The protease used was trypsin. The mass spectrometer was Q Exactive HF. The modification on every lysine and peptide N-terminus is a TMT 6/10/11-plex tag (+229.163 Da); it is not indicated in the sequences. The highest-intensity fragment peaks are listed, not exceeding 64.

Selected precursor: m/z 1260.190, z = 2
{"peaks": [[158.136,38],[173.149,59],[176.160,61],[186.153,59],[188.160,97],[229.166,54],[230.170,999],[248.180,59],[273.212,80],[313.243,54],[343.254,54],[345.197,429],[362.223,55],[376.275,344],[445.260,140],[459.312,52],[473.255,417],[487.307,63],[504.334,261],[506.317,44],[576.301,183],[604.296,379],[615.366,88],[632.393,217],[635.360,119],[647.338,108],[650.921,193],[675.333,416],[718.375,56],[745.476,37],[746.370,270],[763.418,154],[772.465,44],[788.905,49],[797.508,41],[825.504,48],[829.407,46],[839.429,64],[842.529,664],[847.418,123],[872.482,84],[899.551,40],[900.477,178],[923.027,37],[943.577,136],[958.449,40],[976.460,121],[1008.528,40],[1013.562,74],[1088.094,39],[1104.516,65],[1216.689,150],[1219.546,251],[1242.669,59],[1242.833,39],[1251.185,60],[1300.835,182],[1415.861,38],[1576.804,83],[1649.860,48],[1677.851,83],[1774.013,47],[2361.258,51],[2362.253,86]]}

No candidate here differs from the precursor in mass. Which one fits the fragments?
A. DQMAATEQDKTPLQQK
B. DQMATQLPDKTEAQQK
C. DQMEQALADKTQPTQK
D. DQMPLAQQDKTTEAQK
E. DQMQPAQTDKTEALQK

Pick A, DQMAATEQDKTPLQQK.

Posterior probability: 0.99
Peaks accounted for: cleaved tag at 230.17, b1 at 345.20, y1 at 376.28, a2 at 445.26, int. KT at 459.31, b2 at 473.26, y2-NH3 at 487.31, y2 at 504.33, a3 at 576.30, b3 at 604.30, y3-NH3 at 615.37, y3 at 632.39, a4 at 647.34, b4 at 675.33, a5 at 718.38, y4 at 745.48, b5 at 746.37, y9²⁺ at 772.47, b10²⁺ at 788.91, y5-NH3 at 825.50, b6-H2O at 829.41, b11²⁺ at 839.43, y5 at 842.53, b6 at 847.42, y12²⁺ at 923.03, y6 at 943.58, b7-H2O at 958.45, b7 at 976.46, b14²⁺ at 1008.53, y15²⁺ at 1088.09, b8 at 1104.52, b9 at 1219.55, precursor-H2O²⁺ at 1251.19, y7 at 1300.84, y8 at 1415.86, b10 at 1576.80, a11 at 1649.86, b11 at 1677.85, y11 at 1774.01